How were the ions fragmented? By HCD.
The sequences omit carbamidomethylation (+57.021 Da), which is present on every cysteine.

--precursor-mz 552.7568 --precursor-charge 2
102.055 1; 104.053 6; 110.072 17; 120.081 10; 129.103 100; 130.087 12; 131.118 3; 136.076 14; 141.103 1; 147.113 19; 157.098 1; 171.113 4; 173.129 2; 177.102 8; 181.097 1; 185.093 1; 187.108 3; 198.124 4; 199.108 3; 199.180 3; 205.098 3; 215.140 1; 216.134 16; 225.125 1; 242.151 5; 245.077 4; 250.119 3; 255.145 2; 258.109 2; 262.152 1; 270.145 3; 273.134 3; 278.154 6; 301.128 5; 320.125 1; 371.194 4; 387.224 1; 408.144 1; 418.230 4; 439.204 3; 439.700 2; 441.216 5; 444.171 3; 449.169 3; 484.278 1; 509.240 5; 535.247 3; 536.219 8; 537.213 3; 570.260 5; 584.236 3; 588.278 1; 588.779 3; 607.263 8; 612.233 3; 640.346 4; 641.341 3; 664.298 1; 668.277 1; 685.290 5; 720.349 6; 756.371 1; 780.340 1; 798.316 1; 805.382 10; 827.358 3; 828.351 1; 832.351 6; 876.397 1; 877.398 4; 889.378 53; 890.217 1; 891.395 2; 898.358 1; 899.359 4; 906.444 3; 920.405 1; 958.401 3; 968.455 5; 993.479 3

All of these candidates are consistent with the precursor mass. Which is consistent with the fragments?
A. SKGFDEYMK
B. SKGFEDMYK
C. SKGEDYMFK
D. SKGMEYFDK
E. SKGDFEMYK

Result: A, SKGFDEYMK. b and y ions matched: 13 for A, 9 for B, 7 for C, 6 for D and 10 for E.

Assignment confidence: very strong
Explained peaks: 147.113 y1; 278.154 y2; 441.216 y3; 570.260 y4; 685.290 y5; 832.351 y6; 889.378 y7; 509.240 y8 2+; 216.134 b2; 535.247 b5; 664.298 b6; 827.358 b7; 958.401 b8; 129.103 y1-H2O; 130.087 y1-NH3; 198.124 b2-H2O; 199.108 b2-NH3; 255.145 b3-H2O; 320.125 internal GFD; 408.144 internal DEY; 449.169 internal GFDE; 102.055 E immonium; 104.053 M immonium; 120.081 F immonium; 136.076 Y immonium